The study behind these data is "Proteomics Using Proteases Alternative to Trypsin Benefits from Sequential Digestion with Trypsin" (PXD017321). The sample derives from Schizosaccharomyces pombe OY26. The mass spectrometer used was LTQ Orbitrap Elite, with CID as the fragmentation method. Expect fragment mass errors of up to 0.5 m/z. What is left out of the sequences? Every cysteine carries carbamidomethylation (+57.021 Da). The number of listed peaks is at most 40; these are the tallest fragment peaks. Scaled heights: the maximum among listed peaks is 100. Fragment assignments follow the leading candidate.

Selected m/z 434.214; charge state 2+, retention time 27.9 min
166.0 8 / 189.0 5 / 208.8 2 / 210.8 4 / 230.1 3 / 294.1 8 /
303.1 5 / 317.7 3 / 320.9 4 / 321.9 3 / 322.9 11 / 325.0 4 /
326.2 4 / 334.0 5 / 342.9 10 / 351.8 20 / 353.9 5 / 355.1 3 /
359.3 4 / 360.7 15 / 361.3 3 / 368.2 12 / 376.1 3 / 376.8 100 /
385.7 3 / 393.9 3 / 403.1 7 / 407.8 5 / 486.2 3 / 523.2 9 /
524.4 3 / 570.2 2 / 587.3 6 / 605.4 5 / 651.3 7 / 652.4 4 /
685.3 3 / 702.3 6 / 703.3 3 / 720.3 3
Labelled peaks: 166.0 is y1 | 523.2 is y4 | 651.3 is y5 | 376.8 is y6(2+) | 587.3 is b5 | 294.1 is b5(2+) | 702.3 is b6 | 351.8 is b6(2+) | 570.2 is b5-NH3 | 685.3 is b6-NH3 | 189.0 is a2 | 368.2 is y6-H2O(2+) or y6-NH3(2+) | 652.4 is y5 M+1 | 703.3 is b6 M+1
Sequence: DTKKNDF
Match probability: 99%
Alternatives: none
Modified residues: none | Protein match: Vesicle-associated membrane protein-associated protein scs2 (scs2, O60119) | Organism: Schizosaccharomyces pombe